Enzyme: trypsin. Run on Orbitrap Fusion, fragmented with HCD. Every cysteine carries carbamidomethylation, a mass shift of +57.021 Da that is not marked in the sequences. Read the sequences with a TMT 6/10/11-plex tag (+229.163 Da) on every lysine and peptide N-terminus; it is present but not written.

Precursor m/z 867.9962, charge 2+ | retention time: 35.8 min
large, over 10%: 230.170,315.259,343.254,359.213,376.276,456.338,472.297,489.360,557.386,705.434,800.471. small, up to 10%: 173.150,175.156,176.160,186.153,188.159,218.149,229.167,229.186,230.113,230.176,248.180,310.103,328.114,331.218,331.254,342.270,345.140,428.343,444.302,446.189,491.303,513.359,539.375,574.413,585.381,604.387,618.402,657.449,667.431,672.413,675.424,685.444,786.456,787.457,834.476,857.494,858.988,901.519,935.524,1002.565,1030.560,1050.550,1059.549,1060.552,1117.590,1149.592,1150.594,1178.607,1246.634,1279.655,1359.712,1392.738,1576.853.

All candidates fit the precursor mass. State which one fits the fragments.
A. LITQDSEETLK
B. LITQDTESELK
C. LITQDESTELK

B, which is LITQDTESELK. b and y ions matched: 14 for A, 20 for B and 16 for C.

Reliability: very high
What each peak is: 230.113: int. TQ, 230.170: whole tag, 315.259: a1, 343.254: b1, 345.140: int. TQD, 376.276: y1, 428.343: a2, 446.189: int. TQDT, 456.338: b2, 489.360: y2, 539.375: b3-H2O, 557.386: b3, 618.402: y3, 657.449: a4, 667.431: b4-H2O, 685.444: b4, 705.434: y4, 800.471: b5, 834.476: y5, 858.988: prec-H2O 2+, 901.519: b6, 935.524: y6, 1002.565: a7, 1030.560: b7, 1050.550: y7, 1117.590: b8, 1178.607: y8, 1246.634: b9, 1279.655: y9, 1359.712: b10, 1392.738: y10